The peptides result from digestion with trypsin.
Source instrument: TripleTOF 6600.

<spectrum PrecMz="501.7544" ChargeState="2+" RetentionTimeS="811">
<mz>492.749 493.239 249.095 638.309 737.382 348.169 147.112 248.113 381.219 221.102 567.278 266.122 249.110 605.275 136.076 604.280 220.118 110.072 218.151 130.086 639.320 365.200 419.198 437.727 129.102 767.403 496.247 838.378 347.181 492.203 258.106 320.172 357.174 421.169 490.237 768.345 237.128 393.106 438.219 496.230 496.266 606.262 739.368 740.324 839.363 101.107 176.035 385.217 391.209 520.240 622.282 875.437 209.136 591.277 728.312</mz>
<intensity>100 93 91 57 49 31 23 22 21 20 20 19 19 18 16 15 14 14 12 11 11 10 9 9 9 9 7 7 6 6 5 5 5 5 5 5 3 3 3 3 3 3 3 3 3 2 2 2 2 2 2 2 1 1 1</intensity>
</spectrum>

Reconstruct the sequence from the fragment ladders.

Precursor (2+) at m/z 501.7544: neutral mass 1001.494 Da.

The y series is read from the C-terminus and starts from water plus a proton (19.018):
y1 147.112: +128.094 = K
y2 218.151: +71.039 = A
y3 381.219: +163.068 = Y
y4 496.247: +115.028 = D
y5 567.278: +71.031 = A
y6 638.309: +71.031 = A
y7 737.382: +99.073 = V
Delta (MH+ - last y): 265.12 = a gap, perhaps H + Q

In the b series, reading runs from the N-terminus and begins at a proton (1.007):
b2 266.122: +265.115 = a gap, perhaps H + Q
b3 365.200: +99.078 = V
b(n) 622.282: +257.082 = a gap, perhaps C(+57.02) + P, or E + Q
End of the b ladder to MH+ - H2O: 362.21 = unidentified residues

The steps fix [265.115]VAADYAK, where a mass stands for residues that they leave open.

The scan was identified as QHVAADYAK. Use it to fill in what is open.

265.115: QH, 265.117 by calculation
Whole peptide: calculated 1001.493 Da, measured 1001.494.

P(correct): 0.99
Peak labels:
101.107,imm K
110.072,imm H
129.102,y1-H2O
130.086,y1-NH3
136.076,imm Y
147.112,y1
218.151,y2
248.113,b2-H2O
249.095,b2-NH3
258.106,int(AAD)
266.122,b2
347.181,b3-H2O
348.169,b3-NH3
357.174,int(VAAD)
365.200,b3
381.219,y3
419.198,b4-NH3
421.169,int(AADY)
437.727,y8²⁺
490.237,b5-NH3
492.749,p-H2O²⁺
493.239,p-NH3²⁺
496.247,y4
567.278,y5
604.280,b6-H2O
605.275,b6-NH3
622.282,b6
638.309,y6
639.320,y6 iso1
737.382,y7
768.345,b7-NH3
838.378,b8-H2O
839.363,b8-NH3